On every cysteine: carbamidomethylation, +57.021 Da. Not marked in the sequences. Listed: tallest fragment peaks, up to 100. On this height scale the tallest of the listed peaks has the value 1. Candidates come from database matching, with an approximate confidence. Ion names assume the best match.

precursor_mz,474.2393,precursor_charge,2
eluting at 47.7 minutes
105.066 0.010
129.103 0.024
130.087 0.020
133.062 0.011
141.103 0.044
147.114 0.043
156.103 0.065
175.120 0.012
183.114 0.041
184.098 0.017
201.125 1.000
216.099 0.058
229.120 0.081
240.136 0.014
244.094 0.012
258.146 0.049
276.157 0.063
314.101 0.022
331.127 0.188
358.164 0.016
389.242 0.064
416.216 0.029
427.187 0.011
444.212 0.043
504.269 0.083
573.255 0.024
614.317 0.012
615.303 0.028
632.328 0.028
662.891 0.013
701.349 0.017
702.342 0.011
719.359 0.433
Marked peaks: 147.114 is y1 | 276.157 is y2 | 389.242 is y3 | 504.269 is y4 | 632.328 is y5 | 719.359 is y6 | 229.120 is b2 | 444.212 is b4 | 129.103 is y1-H2O | 130.087 is y1-NH3 | 258.146 is y2-H2O | 614.317 is y5-H2O | 615.303 is y5-NH3 | 701.349 is y6-H2O | 427.187 is b4-NH3 | 201.125 is a2 | 416.216 is a4 | 216.099 is internal-SQ | 244.094 is internal-QD | 331.127 is internal-SQD | 358.164 is internal-DLE
Possible peptides:
1. N(deam)ISQDLEK, confident, 98%
PTMs: deamidation on N1
Molecular formula: C39H66N10O17
Precursor error: +3.5 ppm
Intensity explained: 89%
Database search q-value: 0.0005
Protein match: Laminin subunit gamma-1 (LAMC1, P11047)
Location: 1241-1248
Organism: Homo sapiens
Precursor neutral mass: 946.464 Da
Residues whose order the peaks leave open: N1-I2

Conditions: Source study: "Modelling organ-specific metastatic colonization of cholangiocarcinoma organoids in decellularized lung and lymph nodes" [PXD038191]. The sample was sourced from Homo sapiens. The sample: material: decellularized lung tissue. Proteolysis was carried out with trypsin. These are HCD spectra acquired on Orbitrap Fusion Lumos.